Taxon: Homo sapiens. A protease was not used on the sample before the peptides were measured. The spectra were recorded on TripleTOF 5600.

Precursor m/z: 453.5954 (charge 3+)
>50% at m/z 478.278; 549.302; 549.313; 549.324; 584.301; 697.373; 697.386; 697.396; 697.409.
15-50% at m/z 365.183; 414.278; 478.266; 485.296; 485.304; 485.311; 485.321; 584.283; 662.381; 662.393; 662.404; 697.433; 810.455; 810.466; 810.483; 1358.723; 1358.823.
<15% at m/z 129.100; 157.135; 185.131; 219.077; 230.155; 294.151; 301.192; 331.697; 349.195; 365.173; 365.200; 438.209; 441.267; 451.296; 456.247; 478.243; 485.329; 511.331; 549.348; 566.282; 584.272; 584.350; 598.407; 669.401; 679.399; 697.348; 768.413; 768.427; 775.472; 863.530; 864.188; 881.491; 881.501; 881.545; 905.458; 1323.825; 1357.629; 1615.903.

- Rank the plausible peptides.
  1. KPTEGALIALAM(+15.99)K, probability 99%

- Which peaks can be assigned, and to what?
  129.100 (y1-H2O), 294.151 (y2), 331.697 (y6(2+)), 349.195 (b7(2+)), 365.183 (y3), 456.247 (b4), 478.266 (y4), 485.304 (y5-CH4SO), 549.302 (y5), 566.282 (b6-H2O), 584.301 (b6), 662.393 (y6), 697.386 (b7), 775.472 (y7), 810.466 (b8), 881.501 (b9)

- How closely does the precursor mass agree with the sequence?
  That is an error of +0.3 ppm, since the calculated m/z is 453.5953.

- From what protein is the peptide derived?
  Calcium-transporting ATPase type 2C member 1 (ATP2C1, P98194), residues 424 to 436.

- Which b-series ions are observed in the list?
  b4, b6, b7, b8 and b9.

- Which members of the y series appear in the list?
  y2, y3, y4, y5, y6 and y7.